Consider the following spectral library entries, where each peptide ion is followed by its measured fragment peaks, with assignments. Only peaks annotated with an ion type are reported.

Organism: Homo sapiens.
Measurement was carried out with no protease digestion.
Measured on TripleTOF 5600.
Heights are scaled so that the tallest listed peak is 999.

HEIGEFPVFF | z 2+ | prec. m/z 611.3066
120.082, 999 = immonium F | 909.453, 811 = b8 | 713.326, 619 = b6 | 313.155, 447 = y2 | 566.252, 327 = b5 |
405.694, 247 = b7 2+ | 685.326, 244 = a6 | 267.106, 196 = b2 | 810.375, 151 = b7 | 362.182, 103 = b3-H2O |
1056.514, 96 = b9
Assignment confidence: 0.99

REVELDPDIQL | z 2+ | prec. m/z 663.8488
954.449, 999 = b8 | 742.372, 626 = b6 | 1067.521, 255 = b9 | 243.137, 160 = y2-NH3 | 213.086, 112 = internal-DP |
627.345, 112 = b5 | 260.162, 84 = y2 | 725.348, 75 = b6-NH3 | 454.228, 44 = internal-PDIQ | 937.412, 37 = b8-NH3 |
598.300, 33 = b10 2+ | 269.125, 25 = b2-NH3 | 368.193, 25 = b3-NH3
Assignment confidence: 0.99